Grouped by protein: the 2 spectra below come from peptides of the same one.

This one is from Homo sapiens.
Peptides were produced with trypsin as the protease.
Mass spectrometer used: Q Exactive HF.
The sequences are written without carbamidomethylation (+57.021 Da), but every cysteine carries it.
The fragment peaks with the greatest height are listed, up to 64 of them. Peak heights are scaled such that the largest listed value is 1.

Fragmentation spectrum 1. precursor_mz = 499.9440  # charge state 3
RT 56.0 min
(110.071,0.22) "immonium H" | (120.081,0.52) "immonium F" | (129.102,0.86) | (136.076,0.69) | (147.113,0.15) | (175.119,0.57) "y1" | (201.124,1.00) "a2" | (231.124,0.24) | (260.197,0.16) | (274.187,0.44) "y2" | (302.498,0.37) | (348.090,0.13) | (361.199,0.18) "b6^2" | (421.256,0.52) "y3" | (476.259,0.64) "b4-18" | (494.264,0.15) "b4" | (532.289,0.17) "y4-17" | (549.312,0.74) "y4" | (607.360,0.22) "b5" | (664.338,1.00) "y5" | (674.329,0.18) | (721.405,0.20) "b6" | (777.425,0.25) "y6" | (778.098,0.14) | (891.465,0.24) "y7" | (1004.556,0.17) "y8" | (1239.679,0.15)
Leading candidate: N[Deamidated]LKHINIDQFVR
Confidence in the match: 0.98

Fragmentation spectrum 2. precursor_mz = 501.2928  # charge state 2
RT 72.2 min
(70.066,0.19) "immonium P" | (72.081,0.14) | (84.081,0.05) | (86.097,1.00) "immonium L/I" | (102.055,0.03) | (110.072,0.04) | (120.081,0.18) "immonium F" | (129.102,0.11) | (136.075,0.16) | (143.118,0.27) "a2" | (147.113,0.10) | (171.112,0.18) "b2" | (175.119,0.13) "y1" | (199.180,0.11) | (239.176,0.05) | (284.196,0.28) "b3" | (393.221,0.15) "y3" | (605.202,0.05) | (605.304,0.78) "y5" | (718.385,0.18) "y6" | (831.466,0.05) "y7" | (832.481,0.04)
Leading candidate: GIIIPDFAR
Confidence in the match: 0.99

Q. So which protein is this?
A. Apolipoprotein B-100 (APOB, P04114).